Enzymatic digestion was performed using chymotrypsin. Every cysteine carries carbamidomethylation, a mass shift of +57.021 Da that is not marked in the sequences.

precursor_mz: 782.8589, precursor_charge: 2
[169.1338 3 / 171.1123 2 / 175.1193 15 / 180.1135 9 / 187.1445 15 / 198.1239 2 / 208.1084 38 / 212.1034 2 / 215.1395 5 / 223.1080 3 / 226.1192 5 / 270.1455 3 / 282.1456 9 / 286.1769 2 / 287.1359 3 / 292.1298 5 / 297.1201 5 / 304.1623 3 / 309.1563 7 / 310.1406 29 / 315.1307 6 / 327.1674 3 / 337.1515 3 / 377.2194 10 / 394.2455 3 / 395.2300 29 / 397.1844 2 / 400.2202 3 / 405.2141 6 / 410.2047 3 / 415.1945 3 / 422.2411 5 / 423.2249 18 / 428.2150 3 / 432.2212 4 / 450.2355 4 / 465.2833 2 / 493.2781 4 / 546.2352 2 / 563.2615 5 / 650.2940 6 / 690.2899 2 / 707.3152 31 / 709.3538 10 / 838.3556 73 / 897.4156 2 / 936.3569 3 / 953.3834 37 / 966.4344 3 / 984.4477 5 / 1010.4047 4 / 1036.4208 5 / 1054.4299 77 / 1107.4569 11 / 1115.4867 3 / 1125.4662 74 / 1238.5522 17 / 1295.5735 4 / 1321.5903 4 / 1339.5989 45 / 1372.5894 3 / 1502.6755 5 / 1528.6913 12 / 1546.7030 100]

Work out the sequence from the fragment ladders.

The precursor m/z of 782.8589 at charge 2+ translates to a neutral mass of 1563.703 Da.

y series, read from the C-terminus, starting from water plus a proton (19.018):
y1 175.1193: +156.1015 = R
y2 304.1623: +129.0430 = E
y3 432.2212: +128.0589 = Q
y4 563.2615: +131.0403 = M
y5 650.2940: +87.0325 = S
y6 707.3152: +57.0212 = G
y7 838.3556: +131.0404 = M
y8 953.3834: +115.0278 = D
y9 1054.4299: +101.0465 = T
y10 1125.4662: +71.0363 = A
y11 1238.5522: +113.0860 = L/I
y12 1339.5989: +101.0467 = T
Between the last y ion and the whole peptide (MH+): 225.11 = perhaps P + Q (order unknown)

Reading from the N-terminal end, the b series starts at a proton (1.007):
b2 226.1192: +225.1119 = perhaps P + Q (order unknown)
b3 327.1674: +101.0482 = T

Reading, N- to C-terminus: [gap 225.1119]TLATDMGSMQER (unresolved stretches are given as masses). Leu and Ile weigh the same, so both are written L.

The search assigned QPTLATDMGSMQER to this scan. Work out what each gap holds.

QP accounts for the 225.1119 gap (calc. 225.111).
The peptide's calculated mass is 1563.702 Da.

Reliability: confident
Ion assignments: 175.1193 [y(1) +R], 304.1623 [y(2) +E], 432.2212 [y(3) +Q], 563.2615 [y(4) +M], 650.2940 [y(5) +S], 707.3152 [y(6) +G], 838.3556 [y(7) +M], 953.3834 [y(8) +D], 1054.4299 [y(9) +T], 1125.4662 [y(10) +A], 1238.5522 [y(11) +L], 1339.5989 [y(12) +T], 226.1192 [b(2) +QP], 327.1674 [b(3) +T], 287.1359 [y(2)-NH3], 415.1945 [y(3)-NH3], 546.2352 [y(4)-NH3], 690.2899 [y(6)-NH3], 936.3569 [y(8)-NH3], 1036.4208 [y(9)-H2O], 1107.4569 [y(10)-H2O], 1321.5903 [y(12)-H2O], 208.1084 [b(2)-H2O], 309.1563 [b(3)-H2O], 310.1406 [b(3)-NH3], 422.2411 [b(4)-H2O], 423.2249 [b(4)-NH3], 493.2781 [b(5)-H2O], 709.3538 [b(7)-H2O], 897.4156 [b(9)-H2O], 984.4477 [b(10)-H2O], 1115.4867 [b(11)-H2O], 1372.5894 [b(13)-H2O], 198.1239 [a(2)], 187.1445 [TL-CO internal], 215.1395 [TL internal], 286.1769 [TLA internal]